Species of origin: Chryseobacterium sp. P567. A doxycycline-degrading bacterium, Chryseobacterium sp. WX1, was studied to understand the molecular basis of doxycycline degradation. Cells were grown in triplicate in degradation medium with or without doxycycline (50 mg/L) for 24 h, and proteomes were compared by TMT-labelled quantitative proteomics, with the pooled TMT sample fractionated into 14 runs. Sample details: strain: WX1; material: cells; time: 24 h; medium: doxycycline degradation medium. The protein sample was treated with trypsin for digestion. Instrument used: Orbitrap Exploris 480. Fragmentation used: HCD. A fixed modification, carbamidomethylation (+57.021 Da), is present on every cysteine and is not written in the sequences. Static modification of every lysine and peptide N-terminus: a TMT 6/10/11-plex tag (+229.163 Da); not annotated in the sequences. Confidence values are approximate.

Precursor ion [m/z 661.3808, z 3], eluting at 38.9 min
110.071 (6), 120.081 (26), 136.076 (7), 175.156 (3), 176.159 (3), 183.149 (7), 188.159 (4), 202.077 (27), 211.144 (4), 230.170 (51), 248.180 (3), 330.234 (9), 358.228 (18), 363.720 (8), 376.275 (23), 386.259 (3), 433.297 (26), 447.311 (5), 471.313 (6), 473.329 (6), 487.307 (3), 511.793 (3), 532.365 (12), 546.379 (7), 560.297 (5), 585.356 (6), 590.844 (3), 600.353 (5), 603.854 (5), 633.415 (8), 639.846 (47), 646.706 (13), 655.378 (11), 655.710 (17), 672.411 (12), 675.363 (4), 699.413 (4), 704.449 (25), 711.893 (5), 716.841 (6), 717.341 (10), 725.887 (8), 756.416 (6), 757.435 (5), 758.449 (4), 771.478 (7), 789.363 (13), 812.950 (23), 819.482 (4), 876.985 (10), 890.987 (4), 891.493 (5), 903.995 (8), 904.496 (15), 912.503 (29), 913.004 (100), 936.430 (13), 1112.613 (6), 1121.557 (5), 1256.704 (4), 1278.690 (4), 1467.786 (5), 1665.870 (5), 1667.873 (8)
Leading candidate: QLNATIASLDATVGK and a sodium ion in place of a proton (+21.982 Da), position not fixed by the fragments
Match confidence: 90%
Next best: nothing close
From protein: MCE family protein (EU348_13330, A0A411DP20)
Location: 241-255
Matched peaks:
y1 376.28
y2 433.30
y3 532.37
y4 633.42
y5 704.45
y9 1112.61
y13^2+ 756.42
y14^2+ 812.95
b1 358.23
b2 471.31
b3 585.36
b5 757.44
b10 1278.69
a1 330.23
prec-H2O^3+ 655.38
prec-NH3^3+ 655.71
whole tag 230.17